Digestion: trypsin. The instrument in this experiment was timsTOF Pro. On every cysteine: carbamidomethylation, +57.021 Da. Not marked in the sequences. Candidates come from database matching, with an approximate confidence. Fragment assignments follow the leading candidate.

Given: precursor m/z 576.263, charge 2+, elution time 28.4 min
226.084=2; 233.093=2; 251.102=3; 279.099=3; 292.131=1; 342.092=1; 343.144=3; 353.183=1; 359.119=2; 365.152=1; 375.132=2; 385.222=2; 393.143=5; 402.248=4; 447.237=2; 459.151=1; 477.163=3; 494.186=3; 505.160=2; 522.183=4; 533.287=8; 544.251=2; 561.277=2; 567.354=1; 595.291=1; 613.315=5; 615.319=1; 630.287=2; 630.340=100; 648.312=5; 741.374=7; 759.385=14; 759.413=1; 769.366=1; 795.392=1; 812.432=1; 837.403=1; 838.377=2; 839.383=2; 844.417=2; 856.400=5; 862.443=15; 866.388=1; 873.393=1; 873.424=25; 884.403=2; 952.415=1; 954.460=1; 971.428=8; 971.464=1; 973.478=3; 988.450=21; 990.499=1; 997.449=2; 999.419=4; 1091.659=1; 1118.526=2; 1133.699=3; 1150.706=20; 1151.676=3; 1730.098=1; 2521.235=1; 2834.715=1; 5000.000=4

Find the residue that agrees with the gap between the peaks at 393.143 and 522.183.
Spacing 129.040 -> glutamate (E), residue mass 129.043.

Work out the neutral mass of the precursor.
Subtract 1.00728 from the m/z and multiply the result by 2: 1150.511 Da.

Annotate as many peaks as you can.
630.340 -> y5, 873.424 -> y7, 988.450 -> y8, 759.385 -> y6, 971.428 -> y8-NH3, 533.287 -> y4, 741.374 -> y6-H2O, 856.400 -> y7-NH3, 393.143 -> b3, 613.315 -> y5-NH3, 402.248 -> y3, 522.183 -> b4, 279.099 -> b2, 343.144 -> PMN internal, 494.186 -> a4, 251.102 -> a2, 505.160 -> b4-NH3, 385.222 -> y3-NH3, 359.119 -> DNE internal, 375.132 -> b3-H2O

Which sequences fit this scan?
YDNEPMNLR
Confidence: 0.99